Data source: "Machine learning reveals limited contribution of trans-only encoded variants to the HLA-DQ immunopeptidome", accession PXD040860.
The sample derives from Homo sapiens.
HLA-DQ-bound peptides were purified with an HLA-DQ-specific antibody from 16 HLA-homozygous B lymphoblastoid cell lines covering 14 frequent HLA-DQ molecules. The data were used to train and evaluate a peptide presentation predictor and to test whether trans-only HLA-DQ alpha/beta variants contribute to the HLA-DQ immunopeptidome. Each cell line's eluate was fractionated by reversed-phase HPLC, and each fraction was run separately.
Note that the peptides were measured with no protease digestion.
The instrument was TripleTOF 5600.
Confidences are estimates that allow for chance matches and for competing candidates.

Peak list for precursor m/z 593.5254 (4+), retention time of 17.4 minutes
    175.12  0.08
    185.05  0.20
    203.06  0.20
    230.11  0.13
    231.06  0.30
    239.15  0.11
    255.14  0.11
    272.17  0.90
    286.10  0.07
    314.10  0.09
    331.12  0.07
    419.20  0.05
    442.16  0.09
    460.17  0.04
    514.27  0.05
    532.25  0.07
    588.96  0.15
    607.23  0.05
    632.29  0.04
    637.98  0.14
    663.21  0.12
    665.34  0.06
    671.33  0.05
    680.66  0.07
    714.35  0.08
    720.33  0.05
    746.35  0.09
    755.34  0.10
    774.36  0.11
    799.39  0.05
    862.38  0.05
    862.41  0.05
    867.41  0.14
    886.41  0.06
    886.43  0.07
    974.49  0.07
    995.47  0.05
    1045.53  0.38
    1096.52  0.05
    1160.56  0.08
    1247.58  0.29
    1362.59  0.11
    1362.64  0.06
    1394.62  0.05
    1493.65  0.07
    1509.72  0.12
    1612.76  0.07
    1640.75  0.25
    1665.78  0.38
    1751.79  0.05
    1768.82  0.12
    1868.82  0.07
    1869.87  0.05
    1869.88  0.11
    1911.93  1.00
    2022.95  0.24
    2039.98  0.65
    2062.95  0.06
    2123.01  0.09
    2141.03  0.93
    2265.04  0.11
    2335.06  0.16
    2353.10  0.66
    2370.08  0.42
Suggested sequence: DDTQFVRFDSDAASQRMEPR - 0.99
Precursor error: +2.8 ppm
Share of listed intensity explained: 66%
Observed mass: 2370.072 Da
Residues whose order the peaks leave open: A13-R16, M17-E18
Ion assignments:
    175.12  0.08 <y1>
    185.05  0.20 <unknown>
    203.06  0.20 <a2>
    230.11  0.13 <internal-TQ>
    231.06  0.30 <b2>
    239.15  0.11 <unknown>
    255.14  0.11 <y2-NH3>
    272.17  0.90 <y2>
    286.10  0.07 <unknown>
    314.10  0.09 <b3-H2O>
    331.12  0.07 <unknown>
    419.20  0.05 <internal-RFD>
    442.16  0.09 <b4-H2O>
    460.17  0.04 <b4>
    514.27  0.05 <unknown>
    532.25  0.07 <y4>
    588.96  0.15 <y15³⁺>
    607.23  0.05 <b5>
    632.29  0.04 <unknown>
    637.98  0.14 <y16³⁺>
    663.21  0.12 <unknown>
    665.34  0.06 <unknown>
    671.33  0.05 <y5-NH3>
    680.66  0.07 <y17³⁺>
    714.35  0.08 <y18³⁺>
    720.33  0.05 <unknown>
    746.35  0.09 <y13-H2O²⁺>
    755.34  0.10 <y13²⁺>
    774.36  0.11 <unknown>
    799.39  0.05 <y6-NH3>
    862.38  0.05 <unknown>
    862.41  0.05 <b7>
    867.41  0.14 <unknown>
    886.41  0.06 <y7-NH3>
    886.43  0.07 <unknown>
    974.49  0.07 <y8>
    995.47  0.05 <unknown>
    1045.53  0.38 <y9>
    1096.52  0.05 <unknown>
    1160.56  0.08 <y10>
    1247.58  0.29 <y11>
    1362.59  0.11 <y12>
    1362.64  0.06 <unknown>
    1394.62  0.05 <unknown>
    1493.65  0.07 <unknown>
    1509.72  0.12 <unknown>
    1612.76  0.07 <unknown>
    1640.75  0.25 <unknown>
    1665.78  0.38 <y14>
    1751.79  0.05 <unknown>
    1768.82  0.12 <unknown>
    1868.82  0.07 <unknown>
    1869.87  0.05 <unknown>
    1869.88  0.11 <unknown>
    1911.93  1.00 <y16>
    2022.95  0.24 <y17-NH3>
    2039.98  0.65 <y17>
    2062.95  0.06 <unknown>
    2123.01  0.09 <y18-H2O>
    2141.03  0.93 <y18>
    2265.04  0.11 <unknown>
    2335.06  0.16 <unknown>
    2353.10  0.66 <unknown>
    2370.08  0.42 <unknown>